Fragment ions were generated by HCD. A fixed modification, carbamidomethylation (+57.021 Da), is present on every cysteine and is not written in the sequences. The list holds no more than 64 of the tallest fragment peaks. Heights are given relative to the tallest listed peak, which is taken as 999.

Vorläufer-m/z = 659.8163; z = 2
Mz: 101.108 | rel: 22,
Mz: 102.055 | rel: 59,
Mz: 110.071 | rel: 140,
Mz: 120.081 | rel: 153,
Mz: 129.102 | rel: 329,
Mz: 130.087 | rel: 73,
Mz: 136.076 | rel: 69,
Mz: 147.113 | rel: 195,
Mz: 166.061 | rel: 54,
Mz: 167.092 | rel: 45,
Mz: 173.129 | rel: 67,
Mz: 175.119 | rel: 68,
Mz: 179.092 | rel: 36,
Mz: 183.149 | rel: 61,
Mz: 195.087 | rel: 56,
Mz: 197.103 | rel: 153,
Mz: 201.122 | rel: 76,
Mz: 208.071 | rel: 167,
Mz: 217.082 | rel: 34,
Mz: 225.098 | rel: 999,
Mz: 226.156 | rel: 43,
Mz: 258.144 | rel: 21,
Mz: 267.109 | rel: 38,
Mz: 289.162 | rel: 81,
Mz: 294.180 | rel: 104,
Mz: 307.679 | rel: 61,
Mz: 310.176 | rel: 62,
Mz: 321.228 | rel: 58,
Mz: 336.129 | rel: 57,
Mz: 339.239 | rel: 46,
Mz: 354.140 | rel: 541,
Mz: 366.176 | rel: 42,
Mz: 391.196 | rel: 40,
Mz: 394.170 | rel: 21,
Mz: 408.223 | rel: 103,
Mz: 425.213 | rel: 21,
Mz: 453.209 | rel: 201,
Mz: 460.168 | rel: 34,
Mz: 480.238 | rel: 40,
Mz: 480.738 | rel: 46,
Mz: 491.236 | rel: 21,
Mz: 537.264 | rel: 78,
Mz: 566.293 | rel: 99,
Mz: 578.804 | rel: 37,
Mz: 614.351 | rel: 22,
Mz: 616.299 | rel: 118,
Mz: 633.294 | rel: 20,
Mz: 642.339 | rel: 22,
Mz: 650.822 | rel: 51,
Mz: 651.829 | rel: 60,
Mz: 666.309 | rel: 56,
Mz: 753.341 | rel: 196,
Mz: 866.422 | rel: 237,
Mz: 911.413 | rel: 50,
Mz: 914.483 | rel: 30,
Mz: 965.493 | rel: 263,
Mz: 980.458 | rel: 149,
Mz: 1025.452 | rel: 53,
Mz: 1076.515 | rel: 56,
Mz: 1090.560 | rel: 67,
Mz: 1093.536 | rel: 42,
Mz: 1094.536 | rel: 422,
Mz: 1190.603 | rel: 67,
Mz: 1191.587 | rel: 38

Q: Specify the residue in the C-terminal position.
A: Residue: lysine (K).

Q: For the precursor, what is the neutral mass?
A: 1317.618 Da, i.e. (m/z − 1.00728) × 2.

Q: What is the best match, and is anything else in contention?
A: {"SHEVLSEENFK": "confident"}

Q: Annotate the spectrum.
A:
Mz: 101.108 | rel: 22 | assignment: imm K,
Mz: 102.055 | rel: 59 | assignment: imm E,
Mz: 110.071 | rel: 140 | assignment: imm H,
Mz: 120.081 | rel: 153 | assignment: imm F,
Mz: 129.102 | rel: 329 | assignment: y_1-18,
Mz: 130.087 | rel: 73 | assignment: y_1-17,
Mz: 136.076 | rel: 69 | assignment: n/a,
Mz: 147.113 | rel: 195 | assignment: y_1,
Mz: 166.061 | rel: 54 | assignment: n/a,
Mz: 167.092 | rel: 45 | assignment: n/a,
Mz: 173.129 | rel: 67 | assignment: internal LS-28,
Mz: 175.119 | rel: 68 | assignment: n/a,
Mz: 179.092 | rel: 36 | assignment: n/a,
Mz: 183.149 | rel: 61 | assignment: n/a,
Mz: 195.087 | rel: 56 | assignment: n/a,
Mz: 197.103 | rel: 153 | assignment: a_2,
Mz: 201.122 | rel: 76 | assignment: internal LS,
Mz: 208.071 | rel: 167 | assignment: n/a,
Mz: 217.082 | rel: 34 | assignment: internal SE,
Mz: 225.098 | rel: 999 | assignment: b_2,
Mz: 226.156 | rel: 43 | assignment: n/a,
Mz: 258.144 | rel: 21 | assignment: n/a,
Mz: 267.109 | rel: 38 | assignment: internal HE,
Mz: 289.162 | rel: 81 | assignment: n/a,
Mz: 294.180 | rel: 104 | assignment: y_2,
Mz: 307.679 | rel: 61 | assignment: n/a,
Mz: 310.176 | rel: 62 | assignment: n/a,
Mz: 321.228 | rel: 58 | assignment: n/a,
Mz: 336.129 | rel: 57 | assignment: b_3-18,
Mz: 339.239 | rel: 46 | assignment: n/a,
Mz: 354.140 | rel: 541 | assignment: b_3,
Mz: 366.176 | rel: 42 | assignment: internal HEV,
Mz: 391.196 | rel: 40 | assignment: y_3-17,
Mz: 394.170 | rel: 21 | assignment: n/a,
Mz: 408.223 | rel: 103 | assignment: y_3,
Mz: 425.213 | rel: 21 | assignment: a_4,
Mz: 453.209 | rel: 201 | assignment: b_4,
Mz: 460.168 | rel: 34 | assignment: internal SEEN,
Mz: 480.238 | rel: 40 | assignment: n/a,
Mz: 480.738 | rel: 46 | assignment: n/a,
Mz: 491.236 | rel: 21 | assignment: n/a,
Mz: 537.264 | rel: 78 | assignment: y_4,
Mz: 566.293 | rel: 99 | assignment: b_5,
Mz: 578.804 | rel: 37 | assignment: n/a,
Mz: 614.351 | rel: 22 | assignment: n/a,
Mz: 616.299 | rel: 118 | assignment: y_10^2,
Mz: 633.294 | rel: 20 | assignment: n/a,
Mz: 642.339 | rel: 22 | assignment: n/a,
Mz: 650.822 | rel: 51 | assignment: n/a,
Mz: 651.829 | rel: 60 | assignment: n/a,
Mz: 666.309 | rel: 56 | assignment: y_5,
Mz: 753.341 | rel: 196 | assignment: y_6,
Mz: 866.422 | rel: 237 | assignment: y_7,
Mz: 911.413 | rel: 50 | assignment: b_8,
Mz: 914.483 | rel: 30 | assignment: n/a,
Mz: 965.493 | rel: 263 | assignment: y_8,
Mz: 980.458 | rel: 149 | assignment: n/a,
Mz: 1025.452 | rel: 53 | assignment: b_9,
Mz: 1076.515 | rel: 56 | assignment: y_9-18,
Mz: 1090.560 | rel: 67 | assignment: n/a,
Mz: 1093.536 | rel: 42 | assignment: n/a,
Mz: 1094.536 | rel: 422 | assignment: y_9,
Mz: 1190.603 | rel: 67 | assignment: n/a,
Mz: 1191.587 | rel: 38 | assignment: n/a

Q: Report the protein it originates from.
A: Zinc finger CCCH-type antiviral protein 1 (ZC3HAV1, Q7Z2W4), residues 109 to 119.

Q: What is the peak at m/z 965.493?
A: That peak, m/z 965.493, is y_8: the last 8 residues (VLSEENFK), charge 1+.

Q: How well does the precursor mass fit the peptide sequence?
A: Calc. m/z 659.8173, error -1.6 ppm.

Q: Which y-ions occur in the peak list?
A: y1, y2, y3, y4, y5, y6, y7, y8, y9 and y10.